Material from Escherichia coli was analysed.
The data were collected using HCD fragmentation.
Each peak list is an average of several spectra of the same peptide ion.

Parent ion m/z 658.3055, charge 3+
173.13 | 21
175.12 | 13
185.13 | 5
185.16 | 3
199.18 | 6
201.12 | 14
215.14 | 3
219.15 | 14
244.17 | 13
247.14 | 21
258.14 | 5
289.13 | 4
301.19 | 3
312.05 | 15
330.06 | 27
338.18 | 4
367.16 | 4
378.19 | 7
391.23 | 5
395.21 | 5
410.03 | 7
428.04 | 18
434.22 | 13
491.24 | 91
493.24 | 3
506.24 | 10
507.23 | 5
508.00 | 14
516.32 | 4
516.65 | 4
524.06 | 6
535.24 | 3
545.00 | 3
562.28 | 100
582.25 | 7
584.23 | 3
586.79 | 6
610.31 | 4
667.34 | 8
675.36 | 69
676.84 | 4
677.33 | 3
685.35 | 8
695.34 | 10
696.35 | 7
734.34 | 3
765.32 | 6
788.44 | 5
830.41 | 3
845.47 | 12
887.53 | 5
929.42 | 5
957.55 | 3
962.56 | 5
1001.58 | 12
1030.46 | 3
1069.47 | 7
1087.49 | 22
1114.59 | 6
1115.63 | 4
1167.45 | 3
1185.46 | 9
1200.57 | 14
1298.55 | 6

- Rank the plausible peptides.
  VFMQPAS[+79.9663]EGTGIIAGGAMR
Confidence in the match: 95%
Lower-ranked matches: VFMQPASEGT[+79.9663]GIIAGGAMR (confidence 5%)
Same sequence; the site is what is uncertain.

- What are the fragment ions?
  175.12: y1 +R, 434.22: y4 +GAM, 491.24: y5 +G, 562.28: y6 +A, 675.36: y7 +I, 338.18: y7++, 788.44: y8 +I, 845.47: y9 +G, 734.34: y15++, 247.14: b2 +VF, 378.19: b3 +M, 506.24: b4 +Q, 1185.46: b11, 1298.55: b12 +I, 289.13: y2-NH3, 685.35: y15-H3PO4++, 929.42: b9-H3PO4, 1030.46: b10-H3PO4, 1087.49: b11-H3PO4, 1167.45: b11-H2O, 1200.57: b12-H3PO4, 219.15: a2, 185.13: int IA

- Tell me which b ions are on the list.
  b2, b3, b4, b11 and b12.

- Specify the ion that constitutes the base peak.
  m/z 562.28 is assigned as y6, that is, the last 6 residues (AGGAMR), charge 1+.